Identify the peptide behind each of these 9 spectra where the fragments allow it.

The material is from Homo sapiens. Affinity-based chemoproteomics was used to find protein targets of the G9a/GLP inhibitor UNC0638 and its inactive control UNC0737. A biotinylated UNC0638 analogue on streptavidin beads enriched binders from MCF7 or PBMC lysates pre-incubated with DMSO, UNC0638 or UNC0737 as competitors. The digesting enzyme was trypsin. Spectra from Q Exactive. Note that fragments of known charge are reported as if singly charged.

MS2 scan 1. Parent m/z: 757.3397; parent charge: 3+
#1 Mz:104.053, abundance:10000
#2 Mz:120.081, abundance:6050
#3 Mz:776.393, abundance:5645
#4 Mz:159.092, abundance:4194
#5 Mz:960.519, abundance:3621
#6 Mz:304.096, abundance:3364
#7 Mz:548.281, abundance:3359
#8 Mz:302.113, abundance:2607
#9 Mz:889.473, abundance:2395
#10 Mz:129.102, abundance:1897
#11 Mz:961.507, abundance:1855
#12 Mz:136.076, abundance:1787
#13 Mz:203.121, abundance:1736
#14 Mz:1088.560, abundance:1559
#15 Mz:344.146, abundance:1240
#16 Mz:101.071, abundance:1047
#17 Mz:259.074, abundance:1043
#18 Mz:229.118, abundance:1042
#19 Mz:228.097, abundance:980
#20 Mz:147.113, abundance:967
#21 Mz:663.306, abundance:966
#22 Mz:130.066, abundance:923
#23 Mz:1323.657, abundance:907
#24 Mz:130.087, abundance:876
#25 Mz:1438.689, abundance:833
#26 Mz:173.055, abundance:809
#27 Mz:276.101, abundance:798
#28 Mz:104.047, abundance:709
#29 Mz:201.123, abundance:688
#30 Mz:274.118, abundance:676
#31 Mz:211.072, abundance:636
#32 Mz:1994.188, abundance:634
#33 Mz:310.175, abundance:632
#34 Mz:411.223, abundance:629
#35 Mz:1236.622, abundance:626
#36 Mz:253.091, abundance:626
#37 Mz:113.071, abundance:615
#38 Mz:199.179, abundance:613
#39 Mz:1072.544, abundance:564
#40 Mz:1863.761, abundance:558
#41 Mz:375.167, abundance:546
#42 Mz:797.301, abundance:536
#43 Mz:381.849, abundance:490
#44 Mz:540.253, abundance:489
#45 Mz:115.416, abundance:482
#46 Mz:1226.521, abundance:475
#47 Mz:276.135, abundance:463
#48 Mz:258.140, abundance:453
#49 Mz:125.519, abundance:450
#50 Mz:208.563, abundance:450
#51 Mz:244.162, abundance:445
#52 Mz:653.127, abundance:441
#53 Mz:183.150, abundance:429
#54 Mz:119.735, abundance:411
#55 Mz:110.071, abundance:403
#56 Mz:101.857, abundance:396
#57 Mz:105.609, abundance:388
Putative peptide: N[+0.9840]GMVEDWDSFQAILDHTYK
Match confidence: 99%
Mods: deamidation on N1
Formula: C101H144N24O34S
Calculated mass: 2268.9997 Da
Share of listed intensity explained: 72%
Protein: Actin-like protein 6A (ACTL6A, O96019)
Position in protein: 90-108
Taxon: Homo sapiens
Annotation:
m/z 147.113: y1
m/z 310.175: y2
m/z 411.223: y3
m/z 548.281: y4
m/z 663.306: y5
m/z 776.393: y6
m/z 889.473: y7
m/z 960.519: y8
m/z 173.055: b2
m/z 304.096: b3
m/z 129.102: y1-H2O
m/z 130.087: y1-NH3
m/z 276.101: a3
m/z 201.123: internal VE-CO
m/z 229.118: internal VE
m/z 253.091: internal DH
m/z 274.118: internal DW-CO
m/z 276.135: internal FQ
m/z 302.113: internal DW
m/z 344.146: internal VED
m/z 101.071: imm. Q
m/z 104.053: imm. M
m/z 110.071: imm. H
m/z 120.081: imm. F
m/z 136.076: imm. Y
m/z 159.092: imm. W

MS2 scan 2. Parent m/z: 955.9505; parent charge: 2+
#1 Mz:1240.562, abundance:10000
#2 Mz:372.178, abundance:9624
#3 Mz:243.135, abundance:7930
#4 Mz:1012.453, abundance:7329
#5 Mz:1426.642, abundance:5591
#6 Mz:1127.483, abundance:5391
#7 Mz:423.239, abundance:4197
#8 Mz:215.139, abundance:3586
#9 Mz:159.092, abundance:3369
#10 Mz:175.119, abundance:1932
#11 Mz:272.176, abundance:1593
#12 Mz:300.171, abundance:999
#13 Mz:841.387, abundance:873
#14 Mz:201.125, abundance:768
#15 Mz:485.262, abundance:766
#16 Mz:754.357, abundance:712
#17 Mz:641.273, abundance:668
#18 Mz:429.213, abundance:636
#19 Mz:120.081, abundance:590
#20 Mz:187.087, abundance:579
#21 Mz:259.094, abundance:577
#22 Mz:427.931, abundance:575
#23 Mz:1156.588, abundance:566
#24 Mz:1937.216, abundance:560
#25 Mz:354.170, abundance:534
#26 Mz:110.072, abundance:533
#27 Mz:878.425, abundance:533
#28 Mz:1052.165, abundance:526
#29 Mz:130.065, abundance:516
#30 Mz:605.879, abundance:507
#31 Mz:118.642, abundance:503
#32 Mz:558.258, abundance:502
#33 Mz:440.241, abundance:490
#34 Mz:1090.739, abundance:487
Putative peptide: LEELWLDGNSLCDTFR
Match confidence: 99%
Mods: none
Formula: C84H127N21O28S
Calculated mass: 1909.8880 Da
Share of listed intensity explained: 91%
Protein: Nuclear RNA export factor 1 (NXF1, Q9UBU9)
Position in protein: 317-332
Taxon: Homo sapiens
Annotation:
m/z 175.119: y1
m/z 423.239: y3
m/z 641.273: y5
m/z 754.357: y6
m/z 841.387: y7
m/z 1012.453: y9
m/z 1127.483: y10
m/z 1240.562: y11
m/z 1426.642: y12
m/z 243.135: b2
m/z 372.178: b3
m/z 485.262: b4
m/z 354.170: b3-H2O
m/z 215.139: a2
m/z 201.125: internal SL
m/z 259.094: internal EE
m/z 272.176: internal LW-CO
m/z 300.171: internal LW
m/z 429.213: internal ELW
m/z 558.258: internal EELW
m/z 120.081: imm. F
m/z 159.092: imm. W

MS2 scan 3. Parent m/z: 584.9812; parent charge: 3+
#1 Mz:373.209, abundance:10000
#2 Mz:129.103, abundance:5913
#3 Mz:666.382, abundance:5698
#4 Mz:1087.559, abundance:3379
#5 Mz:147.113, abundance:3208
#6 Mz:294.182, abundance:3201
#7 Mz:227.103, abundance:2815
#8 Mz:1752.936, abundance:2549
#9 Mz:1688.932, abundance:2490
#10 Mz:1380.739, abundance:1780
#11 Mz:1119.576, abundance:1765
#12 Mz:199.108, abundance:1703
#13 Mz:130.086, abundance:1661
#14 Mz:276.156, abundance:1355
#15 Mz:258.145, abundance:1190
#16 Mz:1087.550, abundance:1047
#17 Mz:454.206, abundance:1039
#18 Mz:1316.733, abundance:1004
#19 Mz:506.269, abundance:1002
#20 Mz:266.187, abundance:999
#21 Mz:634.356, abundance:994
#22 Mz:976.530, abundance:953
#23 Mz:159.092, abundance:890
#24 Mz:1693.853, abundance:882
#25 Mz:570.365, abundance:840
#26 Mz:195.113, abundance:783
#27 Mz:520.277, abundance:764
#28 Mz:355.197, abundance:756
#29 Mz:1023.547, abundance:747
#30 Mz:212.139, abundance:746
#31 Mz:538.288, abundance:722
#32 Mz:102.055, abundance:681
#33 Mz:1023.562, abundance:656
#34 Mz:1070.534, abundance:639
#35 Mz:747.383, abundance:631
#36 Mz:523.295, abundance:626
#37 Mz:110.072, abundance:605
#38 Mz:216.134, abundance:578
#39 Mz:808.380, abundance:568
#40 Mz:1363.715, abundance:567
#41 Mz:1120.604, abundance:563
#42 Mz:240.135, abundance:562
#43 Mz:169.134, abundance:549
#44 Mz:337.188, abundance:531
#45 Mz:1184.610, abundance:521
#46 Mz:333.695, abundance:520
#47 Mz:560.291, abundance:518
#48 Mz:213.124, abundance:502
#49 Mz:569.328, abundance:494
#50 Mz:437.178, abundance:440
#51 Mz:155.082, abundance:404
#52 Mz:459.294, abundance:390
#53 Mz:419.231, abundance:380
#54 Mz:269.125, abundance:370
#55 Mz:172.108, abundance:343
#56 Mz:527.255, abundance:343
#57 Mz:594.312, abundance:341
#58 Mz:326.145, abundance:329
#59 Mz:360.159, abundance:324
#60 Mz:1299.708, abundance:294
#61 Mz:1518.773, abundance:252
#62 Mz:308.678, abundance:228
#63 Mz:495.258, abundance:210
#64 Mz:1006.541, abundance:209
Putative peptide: KTM[+15.9949]SK[+42.0470]PGNGQPPVPEK
Match confidence: 75%
Other contenders: other, 25%
Annotation:
m/z 147.113: y1
m/z 276.156: y2
m/z 373.209: y3
m/z 569.328: y5
m/z 666.382: y6
m/z 333.695: y6++
m/z 1119.576: y11
m/z 560.291: y11++
m/z 634.356: b5
m/z 1087.559: b10
m/z 1184.610: b11
m/z 1380.739: b13
m/z 129.103: y1-H2O
m/z 130.086: y1-NH3
m/z 258.145: y2-H2O
m/z 355.197: y3-H2O
m/z 212.139: b2-H2O
m/z 213.124: b2-NH3
m/z 360.159: b3-NH3
m/z 570.365: b5-CH4SO
m/z 308.678: b5-H2O++
m/z 1023.562: b10-CH4SO
m/z 1070.534: b10-NH3
m/z 1316.733: b13-CH4SO
m/z 1363.715: b13-NH3
m/z 1752.936: parent
m/z 155.082: internal PG
m/z 195.113: internal PP
m/z 199.108: internal PE-CO
m/z 227.103: internal PE
m/z 269.125: internal PGN
m/z 294.182: internal PPV
m/z 326.145: internal PGNG
m/z 454.206: internal PGNGQ
m/z 520.277: internal PPVPE
m/z 102.055: imm. E

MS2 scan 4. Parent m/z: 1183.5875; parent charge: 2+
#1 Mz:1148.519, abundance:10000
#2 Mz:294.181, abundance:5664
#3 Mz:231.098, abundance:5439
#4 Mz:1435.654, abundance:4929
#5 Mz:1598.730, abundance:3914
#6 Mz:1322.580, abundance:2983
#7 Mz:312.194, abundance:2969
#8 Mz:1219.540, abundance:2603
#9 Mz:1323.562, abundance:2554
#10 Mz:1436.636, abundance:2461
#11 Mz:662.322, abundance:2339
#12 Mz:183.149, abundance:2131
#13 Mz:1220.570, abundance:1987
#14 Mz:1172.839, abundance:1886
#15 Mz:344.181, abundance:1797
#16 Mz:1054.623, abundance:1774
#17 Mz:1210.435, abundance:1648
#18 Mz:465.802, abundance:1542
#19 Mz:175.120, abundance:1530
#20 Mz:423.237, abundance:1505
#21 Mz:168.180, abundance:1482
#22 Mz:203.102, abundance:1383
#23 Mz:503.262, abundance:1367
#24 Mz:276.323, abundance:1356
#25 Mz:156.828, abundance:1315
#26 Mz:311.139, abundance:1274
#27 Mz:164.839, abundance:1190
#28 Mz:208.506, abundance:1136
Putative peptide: TELPLTLYLCAGTQAESAQSNR
Match confidence: 90%
Mods: none
Formula: C100H164N28O36S
Calculated mass: 2365.1584 Da
Share of listed intensity explained: 60%
Protein: Glutamate-rich WD repeat-containing protein 1 (GRWD1, Q9BQ67)
Position in protein: 81-102
Taxon: Homo sapiens
Annotation:
m/z 175.120: y1
m/z 662.322: y6
m/z 1148.519: y11
m/z 1322.580: y13
m/z 1435.654: y14
m/z 1598.730: y15
m/z 231.098: b2
m/z 344.181: b3
m/z 203.102: a2
m/z 294.181: internal PLT-H2O
m/z 312.194: internal PLT

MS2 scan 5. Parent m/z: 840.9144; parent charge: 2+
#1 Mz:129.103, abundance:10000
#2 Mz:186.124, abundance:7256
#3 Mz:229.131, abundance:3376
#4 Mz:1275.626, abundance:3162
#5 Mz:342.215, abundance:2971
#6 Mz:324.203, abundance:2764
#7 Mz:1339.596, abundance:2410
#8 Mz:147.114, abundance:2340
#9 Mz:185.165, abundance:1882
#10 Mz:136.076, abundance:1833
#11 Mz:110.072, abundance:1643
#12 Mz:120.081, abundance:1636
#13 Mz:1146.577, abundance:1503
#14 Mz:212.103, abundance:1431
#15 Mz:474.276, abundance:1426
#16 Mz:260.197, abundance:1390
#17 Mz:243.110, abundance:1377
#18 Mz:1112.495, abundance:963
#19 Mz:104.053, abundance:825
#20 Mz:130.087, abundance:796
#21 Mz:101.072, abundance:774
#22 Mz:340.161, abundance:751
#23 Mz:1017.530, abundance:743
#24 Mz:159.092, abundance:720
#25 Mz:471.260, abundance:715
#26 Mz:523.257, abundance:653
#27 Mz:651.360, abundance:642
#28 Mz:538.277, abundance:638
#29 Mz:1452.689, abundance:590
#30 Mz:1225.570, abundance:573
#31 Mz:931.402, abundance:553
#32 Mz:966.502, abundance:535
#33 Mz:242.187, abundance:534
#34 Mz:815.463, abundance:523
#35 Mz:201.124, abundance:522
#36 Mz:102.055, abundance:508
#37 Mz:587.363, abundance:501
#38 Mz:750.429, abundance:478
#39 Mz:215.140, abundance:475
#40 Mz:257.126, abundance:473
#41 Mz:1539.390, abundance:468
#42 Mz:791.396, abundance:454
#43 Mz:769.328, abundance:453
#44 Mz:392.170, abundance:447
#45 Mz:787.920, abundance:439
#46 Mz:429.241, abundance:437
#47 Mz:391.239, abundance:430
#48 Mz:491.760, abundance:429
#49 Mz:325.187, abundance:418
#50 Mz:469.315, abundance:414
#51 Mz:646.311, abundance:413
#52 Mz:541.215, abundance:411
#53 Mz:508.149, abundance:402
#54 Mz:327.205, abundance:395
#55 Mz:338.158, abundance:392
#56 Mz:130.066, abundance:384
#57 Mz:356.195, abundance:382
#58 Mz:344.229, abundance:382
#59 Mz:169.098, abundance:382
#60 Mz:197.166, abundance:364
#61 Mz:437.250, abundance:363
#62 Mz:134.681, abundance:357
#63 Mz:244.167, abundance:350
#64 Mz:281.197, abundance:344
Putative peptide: [+43.0058]-GKIEEDSEVLM[+15.9949]MIK
Match confidence: 85%
Other contenders: other, 15%
Mods: carbamylation on the N-terminus and oxidation on M11
Formula: C70H121N17O26S2
Calculated mass: 1679.8110 Da
Share of listed intensity explained: 55%
Protein: Protein CutA (CUTA, O60888)
Position in protein: 111-124
Taxon: Homo sapiens
Annotation:
m/z 147.114: y1
m/z 260.197: y2
m/z 391.239: y3
m/z 538.277: y4
m/z 651.360: y5
m/z 750.429: y6
m/z 966.502: y8
m/z 1452.689: y12
m/z 229.131: b2
m/z 342.215: b3
m/z 471.260: b4
m/z 931.402: b8
m/z 129.103: y1-H2O
m/z 130.087: y1-NH3
m/z 242.187: y2-H2O
m/z 474.276: y4-CH4SO
m/z 587.363: y5-CH4SO
m/z 1017.530: y9-CH4SO
m/z 1146.577: y10-CH4SO
m/z 1275.626: y11-CH4SO
m/z 212.103: b2-NH3
m/z 324.203: b3-H2O
m/z 325.187: b3-NH3
m/z 392.170: internal LM[+15.9949]M
m/z 102.055: imm. E
m/z 104.053: imm. M

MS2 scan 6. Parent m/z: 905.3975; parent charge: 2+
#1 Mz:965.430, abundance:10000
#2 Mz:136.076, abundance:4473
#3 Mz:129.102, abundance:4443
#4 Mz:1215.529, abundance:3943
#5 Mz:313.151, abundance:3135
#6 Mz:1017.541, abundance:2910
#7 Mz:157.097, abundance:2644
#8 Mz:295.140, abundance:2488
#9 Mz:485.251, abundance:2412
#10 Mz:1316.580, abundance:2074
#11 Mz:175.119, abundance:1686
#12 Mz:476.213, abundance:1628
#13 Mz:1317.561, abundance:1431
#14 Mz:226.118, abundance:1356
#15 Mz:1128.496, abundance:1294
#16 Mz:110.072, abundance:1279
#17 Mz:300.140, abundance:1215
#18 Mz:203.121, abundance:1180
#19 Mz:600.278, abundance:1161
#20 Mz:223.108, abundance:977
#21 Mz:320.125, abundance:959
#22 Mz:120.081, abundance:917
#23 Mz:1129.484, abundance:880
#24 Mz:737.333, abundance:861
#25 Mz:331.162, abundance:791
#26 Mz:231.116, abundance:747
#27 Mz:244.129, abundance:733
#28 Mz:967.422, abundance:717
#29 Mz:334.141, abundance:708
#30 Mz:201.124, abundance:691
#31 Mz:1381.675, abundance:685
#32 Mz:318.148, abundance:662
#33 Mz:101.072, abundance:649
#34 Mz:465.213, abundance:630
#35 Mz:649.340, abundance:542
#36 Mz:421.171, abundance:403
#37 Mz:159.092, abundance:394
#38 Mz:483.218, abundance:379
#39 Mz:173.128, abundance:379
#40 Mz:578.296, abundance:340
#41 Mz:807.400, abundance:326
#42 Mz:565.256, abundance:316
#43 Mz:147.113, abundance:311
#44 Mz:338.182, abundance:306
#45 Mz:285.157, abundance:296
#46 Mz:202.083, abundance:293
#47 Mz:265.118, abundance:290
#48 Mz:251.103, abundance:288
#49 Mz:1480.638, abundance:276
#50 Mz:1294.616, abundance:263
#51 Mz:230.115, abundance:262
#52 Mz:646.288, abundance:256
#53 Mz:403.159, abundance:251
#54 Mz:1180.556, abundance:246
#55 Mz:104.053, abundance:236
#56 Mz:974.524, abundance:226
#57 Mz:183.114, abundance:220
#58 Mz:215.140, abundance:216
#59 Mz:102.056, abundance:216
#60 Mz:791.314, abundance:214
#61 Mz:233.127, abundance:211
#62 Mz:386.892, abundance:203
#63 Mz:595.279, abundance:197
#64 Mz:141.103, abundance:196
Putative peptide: [+43.0058]-ISSYTSYPMHDFYR
Match confidence: 90%
Mods: carbamylation on the N-terminus
Formula: C82H112N20O25S
Calculated mass: 1808.7828 Da
Share of listed intensity explained: 67%
Protein: F-box only protein 11 (FBXO11, Q86XK2)
Position in protein: 839-852
Taxon: Homo sapiens
Annotation:
m/z 175.119: y1
m/z 338.182: y2
m/z 485.251: y3
m/z 600.278: y4
m/z 737.333: y5
m/z 965.430: y7
m/z 483.218: y7++
m/z 1128.496: y8
m/z 1215.529: y9
m/z 1316.580: y10
m/z 157.097: b1
m/z 244.129: b2
m/z 331.162: b3
m/z 595.279: b5
m/z 226.118: b2-H2O
m/z 313.151: b3-H2O
m/z 476.213: b4-H2O
m/z 129.102: a1
m/z 223.108: internal SY-CO
m/z 251.103: internal SY
m/z 265.118: internal YT
m/z 791.314: internal PMHDFY
m/z 104.053: imm. M
m/z 110.072: imm. H
m/z 120.081: imm. F
m/z 136.076: imm. Y

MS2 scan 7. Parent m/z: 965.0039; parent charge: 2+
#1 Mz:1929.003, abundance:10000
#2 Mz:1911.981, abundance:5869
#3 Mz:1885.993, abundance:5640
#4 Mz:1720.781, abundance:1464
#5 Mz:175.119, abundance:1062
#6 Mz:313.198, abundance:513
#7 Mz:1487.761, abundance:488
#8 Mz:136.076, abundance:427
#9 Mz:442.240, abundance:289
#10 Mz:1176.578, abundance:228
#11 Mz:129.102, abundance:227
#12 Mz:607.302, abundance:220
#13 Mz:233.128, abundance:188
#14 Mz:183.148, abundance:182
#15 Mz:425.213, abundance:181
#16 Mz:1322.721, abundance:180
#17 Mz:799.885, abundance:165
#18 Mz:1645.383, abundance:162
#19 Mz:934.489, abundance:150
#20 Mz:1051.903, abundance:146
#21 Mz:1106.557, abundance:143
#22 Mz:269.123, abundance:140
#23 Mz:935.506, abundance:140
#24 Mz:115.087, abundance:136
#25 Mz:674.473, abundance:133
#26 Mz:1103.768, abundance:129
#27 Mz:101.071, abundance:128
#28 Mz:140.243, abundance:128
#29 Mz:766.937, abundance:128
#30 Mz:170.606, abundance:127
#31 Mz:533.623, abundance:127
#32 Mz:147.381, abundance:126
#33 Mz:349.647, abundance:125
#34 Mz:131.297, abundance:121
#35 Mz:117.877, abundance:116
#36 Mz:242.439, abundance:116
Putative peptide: [+43.0058]-IREPLTAQQLETTTER
Match confidence: 40%
Other contenders: other, 60%
Annotation:
m/z 175.119: y1
m/z 607.302: y5
m/z 1176.578: y10
m/z 1487.761: y13
m/z 313.198: b2
m/z 442.240: b3
m/z 1322.721: b11
m/z 425.213: b3-NH3
m/z 935.506: b8-NH3
m/z 129.102: a1
m/z 1929.003: parent
m/z 101.071: imm. Q

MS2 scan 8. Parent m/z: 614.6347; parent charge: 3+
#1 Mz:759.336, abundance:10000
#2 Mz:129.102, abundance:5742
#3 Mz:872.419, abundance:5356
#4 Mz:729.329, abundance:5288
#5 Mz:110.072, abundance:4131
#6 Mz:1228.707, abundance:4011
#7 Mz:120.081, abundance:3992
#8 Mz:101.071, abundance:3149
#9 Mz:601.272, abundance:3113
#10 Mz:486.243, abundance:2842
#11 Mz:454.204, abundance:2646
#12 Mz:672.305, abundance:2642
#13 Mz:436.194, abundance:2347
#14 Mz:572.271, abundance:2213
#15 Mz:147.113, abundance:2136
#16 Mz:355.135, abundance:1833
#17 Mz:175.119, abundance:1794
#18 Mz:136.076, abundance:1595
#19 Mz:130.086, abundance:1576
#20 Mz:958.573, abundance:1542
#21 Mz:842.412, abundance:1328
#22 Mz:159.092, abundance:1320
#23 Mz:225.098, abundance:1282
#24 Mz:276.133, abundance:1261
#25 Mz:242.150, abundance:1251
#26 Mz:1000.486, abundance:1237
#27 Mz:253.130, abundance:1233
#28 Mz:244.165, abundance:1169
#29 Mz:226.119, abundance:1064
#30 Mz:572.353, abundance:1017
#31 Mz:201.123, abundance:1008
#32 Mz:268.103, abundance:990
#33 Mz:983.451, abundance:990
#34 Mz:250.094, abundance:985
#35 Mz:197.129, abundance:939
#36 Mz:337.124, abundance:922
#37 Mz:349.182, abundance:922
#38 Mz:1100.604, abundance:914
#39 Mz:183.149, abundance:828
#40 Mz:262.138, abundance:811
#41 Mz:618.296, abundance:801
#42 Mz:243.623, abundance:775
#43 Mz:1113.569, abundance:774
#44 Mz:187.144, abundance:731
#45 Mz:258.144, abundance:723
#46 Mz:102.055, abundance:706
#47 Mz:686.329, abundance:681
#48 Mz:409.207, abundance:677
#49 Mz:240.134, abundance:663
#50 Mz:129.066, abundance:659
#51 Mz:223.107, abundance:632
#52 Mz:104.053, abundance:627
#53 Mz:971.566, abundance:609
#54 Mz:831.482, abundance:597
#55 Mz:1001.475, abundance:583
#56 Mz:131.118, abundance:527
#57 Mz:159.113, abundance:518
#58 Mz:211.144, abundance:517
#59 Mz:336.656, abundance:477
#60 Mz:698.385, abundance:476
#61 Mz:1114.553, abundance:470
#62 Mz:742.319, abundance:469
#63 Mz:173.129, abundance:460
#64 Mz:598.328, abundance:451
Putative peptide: [+43.0058]-SHSVFQLQISGEHSSR
Match confidence: 90%
Mods: carbamylation on the N-terminus
Formula: C77H120N26O27
Calculated mass: 1840.8816 Da
Share of listed intensity explained: 64%
Protein: Kinesin-like protein KIFC1 (KIFC1, Q9BW19)
Position in protein: 538-553
Taxon: Homo sapiens
Annotation:
m/z 175.119: y1
m/z 349.182: y3
m/z 486.243: y4
m/z 243.623: y4++
m/z 672.305: y6
m/z 336.656: y6++
m/z 759.336: y7
m/z 872.419: y8
m/z 1000.486: y9
m/z 1113.569: y10
m/z 268.103: b2
m/z 355.135: b3
m/z 454.204: b4
m/z 601.272: b5
m/z 729.329: b6
m/z 842.412: b7
m/z 983.451: y9-NH3
m/z 686.329: y12-NH3++
m/z 250.094: b2-H2O
m/z 337.124: b3-H2O
m/z 436.194: b4-H2O
m/z 173.129: internal IS-CO
m/z 201.123: internal IS
m/z 225.098: internal HS
m/z 240.134: internal ISG-H2O
m/z 242.150: internal QL
m/z 258.144: internal ISG
m/z 276.133: internal FQ
m/z 101.071: imm. Q
m/z 102.055: imm. E
m/z 110.072: imm. H
m/z 120.081: imm. F

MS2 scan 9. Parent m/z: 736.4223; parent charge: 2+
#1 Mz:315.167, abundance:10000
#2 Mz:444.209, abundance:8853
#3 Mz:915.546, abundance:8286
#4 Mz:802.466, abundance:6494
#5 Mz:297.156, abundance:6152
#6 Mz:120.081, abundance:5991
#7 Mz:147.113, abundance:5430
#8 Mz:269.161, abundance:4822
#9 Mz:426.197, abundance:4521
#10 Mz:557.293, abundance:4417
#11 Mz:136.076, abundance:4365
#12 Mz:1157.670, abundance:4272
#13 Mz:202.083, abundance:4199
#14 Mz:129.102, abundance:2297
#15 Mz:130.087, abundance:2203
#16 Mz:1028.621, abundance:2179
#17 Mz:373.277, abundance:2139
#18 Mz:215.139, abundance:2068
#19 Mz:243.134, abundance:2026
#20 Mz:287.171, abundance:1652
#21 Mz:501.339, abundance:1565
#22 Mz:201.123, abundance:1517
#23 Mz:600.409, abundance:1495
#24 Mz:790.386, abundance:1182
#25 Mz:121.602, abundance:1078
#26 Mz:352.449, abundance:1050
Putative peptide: [+43.0058]-GTIEILSDVQLIK
Match confidence: 85%
Other contenders: other, 15%
Mods: carbamylation on the N-terminus
Formula: C65H114N16O22
Calculated mass: 1470.8294 Da
Share of listed intensity explained: 82%
Annotation:
m/z 147.113: y1
m/z 373.277: y3
m/z 501.339: y4
m/z 600.409: y5
m/z 802.466: y7
m/z 915.546: y8
m/z 1028.621: y9
m/z 1157.670: y10
m/z 202.083: b2
m/z 315.167: b3
m/z 444.209: b4
m/z 557.293: b5
m/z 129.102: y1-H2O
m/z 130.087: y1-NH3
m/z 297.156: b3-H2O
m/z 426.197: b4-H2O
m/z 287.171: a3
m/z 201.123: internal LS
m/z 215.139: internal TI
m/z 243.134: internal IE